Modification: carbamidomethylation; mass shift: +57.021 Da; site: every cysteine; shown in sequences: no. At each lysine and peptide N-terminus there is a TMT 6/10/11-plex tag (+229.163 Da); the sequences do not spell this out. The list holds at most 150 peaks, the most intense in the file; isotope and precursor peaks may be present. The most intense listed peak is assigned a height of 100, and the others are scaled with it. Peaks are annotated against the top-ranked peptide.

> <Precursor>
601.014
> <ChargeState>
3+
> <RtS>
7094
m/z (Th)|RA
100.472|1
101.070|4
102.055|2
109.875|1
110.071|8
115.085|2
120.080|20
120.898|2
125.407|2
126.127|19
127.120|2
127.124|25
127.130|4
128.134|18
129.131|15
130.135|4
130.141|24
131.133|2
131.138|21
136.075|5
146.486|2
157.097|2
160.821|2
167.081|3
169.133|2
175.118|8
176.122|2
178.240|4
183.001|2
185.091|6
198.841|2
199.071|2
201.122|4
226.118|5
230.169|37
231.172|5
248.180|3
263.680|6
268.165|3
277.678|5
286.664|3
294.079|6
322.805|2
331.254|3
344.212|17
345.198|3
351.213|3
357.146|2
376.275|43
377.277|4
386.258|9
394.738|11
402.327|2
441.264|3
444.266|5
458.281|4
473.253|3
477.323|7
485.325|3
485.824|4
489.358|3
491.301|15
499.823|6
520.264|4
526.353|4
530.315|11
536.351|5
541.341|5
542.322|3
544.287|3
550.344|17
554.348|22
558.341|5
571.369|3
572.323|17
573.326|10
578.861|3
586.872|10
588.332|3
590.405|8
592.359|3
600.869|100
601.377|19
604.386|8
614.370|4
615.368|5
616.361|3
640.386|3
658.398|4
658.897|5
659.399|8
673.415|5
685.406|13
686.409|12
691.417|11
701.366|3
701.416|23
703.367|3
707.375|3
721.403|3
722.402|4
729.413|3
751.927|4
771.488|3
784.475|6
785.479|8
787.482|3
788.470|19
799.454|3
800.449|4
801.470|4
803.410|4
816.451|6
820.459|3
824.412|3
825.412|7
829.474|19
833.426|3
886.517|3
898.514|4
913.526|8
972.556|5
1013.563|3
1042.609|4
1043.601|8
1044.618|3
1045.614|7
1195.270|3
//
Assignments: [(101.07, "Imm-Q"), (120.08, "Imm-F"), (126.13, "tag reporter"), (127.12, "tag reporter"), (127.12, "tag reporter"), (127.13, "tag reporter"), (128.13, "tag reporter"), (129.13, "tag reporter"), (130.14, "tag reporter"), (130.14, "tag reporter"), (131.13, "tag reporter"), (131.14, "tag reporter"), (230.17, "tag ion"), (231.17, "tag ion M+1"), (344.21, "b(1)+"), (376.28, "y(1)+"), (377.28, "y(1)+ M+1"), (394.74, "y(5)++"), (441.26, "b(2)+"), (491.30, "y(2)+"), (526.35, "a(3)+"), (554.35, "b(3)+"), (604.39, "y(3)+"), (691.42, "y(4)+"), (701.42, "b(4)+"), (729.41, "y(11)++"), (788.47, "y(5)+"), (829.47, "b(5)+"), (972.56, "y(7)+"), (1013.56, "b(7)+")]
Peptide call: NPLFQPSPSLN(+0.98)K 99%
PTMs: deamidation on N11; Share of listed intensity explained: 42%; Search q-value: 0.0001; From protein: 3-hydroxyacyl-CoA dehydrogenase (HADH, A0ABI7YAW0); Protein's organism: Felis catus

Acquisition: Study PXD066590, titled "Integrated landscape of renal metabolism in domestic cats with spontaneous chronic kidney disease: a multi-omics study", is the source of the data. The sample is from Felis catus. The digestion used trypsin. The instrument in this experiment was Orbitrap Fusion Lumos.